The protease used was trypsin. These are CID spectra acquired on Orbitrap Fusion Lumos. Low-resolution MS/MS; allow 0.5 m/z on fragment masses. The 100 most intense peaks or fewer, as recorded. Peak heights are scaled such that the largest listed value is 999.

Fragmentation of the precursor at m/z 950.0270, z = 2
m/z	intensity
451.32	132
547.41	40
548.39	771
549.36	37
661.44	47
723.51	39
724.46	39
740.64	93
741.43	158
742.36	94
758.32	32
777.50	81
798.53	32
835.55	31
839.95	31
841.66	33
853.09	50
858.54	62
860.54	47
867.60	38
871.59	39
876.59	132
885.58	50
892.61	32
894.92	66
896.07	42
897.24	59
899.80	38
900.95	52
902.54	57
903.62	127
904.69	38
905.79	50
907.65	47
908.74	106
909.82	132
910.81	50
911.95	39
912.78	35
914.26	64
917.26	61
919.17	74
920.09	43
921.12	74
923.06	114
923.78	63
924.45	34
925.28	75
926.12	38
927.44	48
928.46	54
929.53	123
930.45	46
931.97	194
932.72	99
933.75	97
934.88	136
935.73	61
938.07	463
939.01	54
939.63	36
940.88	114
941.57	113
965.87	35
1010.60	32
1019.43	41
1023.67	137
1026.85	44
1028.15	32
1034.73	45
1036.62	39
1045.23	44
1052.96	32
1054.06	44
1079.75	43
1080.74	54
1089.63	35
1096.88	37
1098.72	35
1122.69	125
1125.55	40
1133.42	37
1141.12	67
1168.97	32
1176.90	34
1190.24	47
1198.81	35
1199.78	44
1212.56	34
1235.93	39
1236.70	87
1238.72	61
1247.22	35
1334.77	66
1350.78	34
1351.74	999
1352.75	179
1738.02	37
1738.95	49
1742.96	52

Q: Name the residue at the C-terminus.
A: K = lysine.

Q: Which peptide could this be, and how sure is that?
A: {"(tmtpro)-ENLSQFVNDPK(tmtpro)": "high"}

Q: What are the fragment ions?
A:
451.32 y1
548.39 y2 or b2
661.44 b3
777.50 y4
876.59 y5
940.88 p-H2O++
1023.67 y6
1122.69 b7
1236.70 b8
1238.72 y8
1351.74 y9 or b9

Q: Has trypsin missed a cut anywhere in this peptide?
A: The peptide contains none.

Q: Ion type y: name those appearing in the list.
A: y1, y4, y5, y6 and y8.

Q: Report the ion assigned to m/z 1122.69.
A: You are looking at b7 at m/z 1122.69, which corresponds to the first 7 residues (ENLSQFV), charge 1+.